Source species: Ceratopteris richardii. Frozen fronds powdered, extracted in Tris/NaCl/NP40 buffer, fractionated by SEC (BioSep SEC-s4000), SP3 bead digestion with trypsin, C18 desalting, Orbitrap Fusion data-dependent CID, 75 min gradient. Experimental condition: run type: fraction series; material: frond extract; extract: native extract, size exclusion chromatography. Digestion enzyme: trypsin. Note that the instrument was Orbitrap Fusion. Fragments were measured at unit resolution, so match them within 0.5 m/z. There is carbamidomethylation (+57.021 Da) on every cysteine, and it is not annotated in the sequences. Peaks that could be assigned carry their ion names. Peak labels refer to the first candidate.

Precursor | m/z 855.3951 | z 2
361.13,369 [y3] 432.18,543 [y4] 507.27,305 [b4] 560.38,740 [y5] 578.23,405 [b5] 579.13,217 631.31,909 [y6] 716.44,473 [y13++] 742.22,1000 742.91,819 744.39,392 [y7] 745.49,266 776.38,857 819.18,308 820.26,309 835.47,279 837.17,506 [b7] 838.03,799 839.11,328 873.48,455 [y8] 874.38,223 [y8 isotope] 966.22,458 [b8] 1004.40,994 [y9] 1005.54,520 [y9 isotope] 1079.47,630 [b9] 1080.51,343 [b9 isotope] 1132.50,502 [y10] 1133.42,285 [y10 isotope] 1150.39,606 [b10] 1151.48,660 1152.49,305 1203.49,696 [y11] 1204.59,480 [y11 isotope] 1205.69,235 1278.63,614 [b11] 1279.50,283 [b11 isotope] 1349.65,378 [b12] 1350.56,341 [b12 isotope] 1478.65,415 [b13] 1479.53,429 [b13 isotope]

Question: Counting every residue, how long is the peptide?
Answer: Peptide length = 15 residues.

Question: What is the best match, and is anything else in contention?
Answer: DYEVAQMELAQAEGR, 0.99

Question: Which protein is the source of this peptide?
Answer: ATP synthase F1 complex delta/epsilon subunit N-terminal domain-containing protein (KP509_27G006100, A0A8T2RFF7), residues 95 to 109 (shared; other genes: 1).

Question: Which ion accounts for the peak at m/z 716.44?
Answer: Identity of m/z 716.44: y13++ - the last 13 residues (EVAQMELAQAEGR), charge 2+.

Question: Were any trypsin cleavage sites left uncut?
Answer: Missed sites: 0.

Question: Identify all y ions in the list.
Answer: y3, y4, y5, y6, y7, y8, y9, y10, y11 and y13.